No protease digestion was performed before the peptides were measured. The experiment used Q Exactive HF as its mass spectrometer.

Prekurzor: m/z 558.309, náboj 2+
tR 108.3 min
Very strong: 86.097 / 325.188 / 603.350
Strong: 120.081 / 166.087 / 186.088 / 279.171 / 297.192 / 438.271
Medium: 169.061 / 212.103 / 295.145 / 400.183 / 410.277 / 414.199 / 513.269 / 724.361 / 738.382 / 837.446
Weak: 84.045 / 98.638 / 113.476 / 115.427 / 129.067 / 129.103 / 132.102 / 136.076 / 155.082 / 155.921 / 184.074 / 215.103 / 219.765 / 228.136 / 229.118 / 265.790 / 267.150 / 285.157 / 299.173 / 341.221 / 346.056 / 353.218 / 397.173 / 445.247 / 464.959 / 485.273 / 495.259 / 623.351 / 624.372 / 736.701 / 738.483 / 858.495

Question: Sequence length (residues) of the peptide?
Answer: The peptide is 11 residues long.

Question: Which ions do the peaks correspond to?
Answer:
y1+: 166.087
y2+: 279.171
y6+: 603.350
b2+: 186.088
b3+: 299.173
b4+: 414.199
b5+: 513.269
b8+: 724.361
b9+: 837.446
b2-NH3+: 169.061
b4-NH3+: 397.173
b5-H2O+: 495.259
a5+: 485.273
internal-PG: 155.082
internal-PGG: 212.103
internal-DV: 215.103
internal-GGI: 228.136
internal-ID: 229.118
internal-PGGI: 325.188
internal-GGIL: 341.221
internal-PGGIL: 438.271
imm. Q-NH3: 84.045
imm. L/I: 86.097
imm. F: 120.081

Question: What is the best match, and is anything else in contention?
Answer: GQIDVPGGILF - 0.99